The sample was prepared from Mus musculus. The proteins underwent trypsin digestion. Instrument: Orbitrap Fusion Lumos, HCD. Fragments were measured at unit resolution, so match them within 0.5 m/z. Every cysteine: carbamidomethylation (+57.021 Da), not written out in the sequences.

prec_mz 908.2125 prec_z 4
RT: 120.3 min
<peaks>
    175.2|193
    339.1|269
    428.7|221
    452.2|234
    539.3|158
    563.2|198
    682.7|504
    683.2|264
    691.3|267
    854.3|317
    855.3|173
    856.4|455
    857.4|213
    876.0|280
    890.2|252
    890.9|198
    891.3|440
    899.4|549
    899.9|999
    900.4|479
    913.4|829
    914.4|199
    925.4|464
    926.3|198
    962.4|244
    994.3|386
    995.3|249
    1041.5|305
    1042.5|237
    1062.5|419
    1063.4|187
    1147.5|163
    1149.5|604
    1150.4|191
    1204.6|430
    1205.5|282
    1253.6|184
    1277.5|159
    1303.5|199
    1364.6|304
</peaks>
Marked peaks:
* 175.2 = y1
* 428.7 = y8²⁺
* 854.3 = b17²⁺
* 856.4 = y8
* 857.4 = y8 13C
* 913.4 = y9
* 914.4 = y9 13C
* 962.4 = y19²⁺
* 1041.5 = y10
* 1042.5 = y10 13C
* 1147.5 = b11
* 1204.6 = y11
* 1205.5 = y11 13C
Best candidate: KSSLTQSNTSLGSDSTLSSTSGSLVYQGPGAELLTR (60%); else anything else (40%)
Precursor neutral mass: 3628.821 Da